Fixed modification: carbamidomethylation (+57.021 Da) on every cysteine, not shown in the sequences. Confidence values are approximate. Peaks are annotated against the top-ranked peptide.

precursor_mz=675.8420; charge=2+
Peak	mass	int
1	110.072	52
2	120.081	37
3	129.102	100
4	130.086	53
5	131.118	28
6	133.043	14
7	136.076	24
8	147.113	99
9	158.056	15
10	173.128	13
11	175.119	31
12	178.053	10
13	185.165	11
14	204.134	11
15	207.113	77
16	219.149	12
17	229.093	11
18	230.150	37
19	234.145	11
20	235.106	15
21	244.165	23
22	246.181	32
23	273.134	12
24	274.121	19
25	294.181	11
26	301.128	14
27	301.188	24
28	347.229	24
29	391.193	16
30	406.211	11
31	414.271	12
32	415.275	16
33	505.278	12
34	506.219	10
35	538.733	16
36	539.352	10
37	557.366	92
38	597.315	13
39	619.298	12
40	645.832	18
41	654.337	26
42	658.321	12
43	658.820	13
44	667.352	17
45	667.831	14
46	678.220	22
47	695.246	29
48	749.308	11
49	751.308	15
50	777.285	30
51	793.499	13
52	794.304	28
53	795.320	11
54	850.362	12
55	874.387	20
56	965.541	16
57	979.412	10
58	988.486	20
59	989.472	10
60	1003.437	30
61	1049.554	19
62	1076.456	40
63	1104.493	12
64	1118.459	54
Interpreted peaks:
y1 +K 147.113
y2 +V 246.181
y3 +T 347.229
y5 +PL 557.366
y7 +HV 793.499
y9 +GD 965.541
y11++ +NN 597.315
b1 +[Carbamyl]-N 158.056
b6 695.246
y1-H2O 129.102
y1-NH3 130.086
y5-H2O 539.352
b6-NH3 678.220
b7-NH3 777.285
H immonium 110.072
Best hit: [Carbamyl]-NNNGDHVPLTVK (0.90)
Elemental formula: C56H91N19O20 | Mass error: +0.5 ppm | Bond coverage: 8 of 11 | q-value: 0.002 | From protein: 10 kDa heat shock protein, mitochondrial (GEV33_006505, A0A8J6HKD6) | Position in protein: 54-65 | Protein's organism: Tenebrio molitor | Precursor neutral mass: 1349.669 Da

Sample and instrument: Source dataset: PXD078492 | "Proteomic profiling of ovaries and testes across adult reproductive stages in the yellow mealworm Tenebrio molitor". Source organism: Tenebrio molitor. The study profiles the proteomes of adult yellow mealworm gonads to follow reproductive ageing. Ovaries and testes were taken from one eclosion cohort at 1, 20 and 50 days after eclosion: newly emerged adults, peak oviposition and post-peak. Enzyme: trypsin. Spectra from Q Exactive HF, fragmentation method HCD.